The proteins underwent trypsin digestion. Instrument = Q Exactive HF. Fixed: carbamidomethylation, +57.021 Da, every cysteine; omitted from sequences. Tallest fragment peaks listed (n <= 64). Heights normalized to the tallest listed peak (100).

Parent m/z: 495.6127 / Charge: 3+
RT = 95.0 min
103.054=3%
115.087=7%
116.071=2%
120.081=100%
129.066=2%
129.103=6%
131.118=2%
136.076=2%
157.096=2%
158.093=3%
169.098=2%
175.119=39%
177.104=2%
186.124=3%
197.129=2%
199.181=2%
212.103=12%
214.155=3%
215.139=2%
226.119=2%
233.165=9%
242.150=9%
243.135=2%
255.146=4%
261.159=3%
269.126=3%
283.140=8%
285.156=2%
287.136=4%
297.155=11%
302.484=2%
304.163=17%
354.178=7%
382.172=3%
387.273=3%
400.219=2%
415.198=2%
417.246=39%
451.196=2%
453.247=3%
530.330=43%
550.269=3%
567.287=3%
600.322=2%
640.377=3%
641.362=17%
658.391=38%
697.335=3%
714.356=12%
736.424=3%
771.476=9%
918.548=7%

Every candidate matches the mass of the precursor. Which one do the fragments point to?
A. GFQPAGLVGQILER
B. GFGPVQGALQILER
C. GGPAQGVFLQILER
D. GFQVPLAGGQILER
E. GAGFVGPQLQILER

Option C, GGPAQGVFLQILER. The number of matched b and y ions is 5 for A, 7 for B, 11 for C, 5 for D and 8 for E.

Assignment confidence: confident
Fragment matches:
- Imm-F, 120.08
- int(GV-CO), 129.10
- int(GV), 157.10
- y1-NH3, 158.09
- int(PA), 169.10
- y1, 175.12
- b3, 212.10
- int(LQ-CO), 214.16
- int(LE-CO), 215.14
- int(GPA), 226.12
- int(FL-CO), 233.17
- int(LQ), 242.15
- int(LE), 243.14
- a4, 255.15
- int(FL), 261.16
- b4, 283.14
- int(QGV), 285.16
- y2-NH3, 287.14
- int(PAQ), 297.16
- y2, 304.16
- int(GPAQ), 354.18
- y3-NH3, 400.22
- y3, 417.25
- b6-NH3, 451.20
- int(PAQGV), 453.25
- y4, 530.33
- b7-NH3, 550.27
- b7, 567.29
- y5-H2O, 640.38
- y5-NH3, 641.36
- y5, 658.39
- b8-NH3, 697.34
- b8, 714.36
- y6, 771.48
- y7, 918.55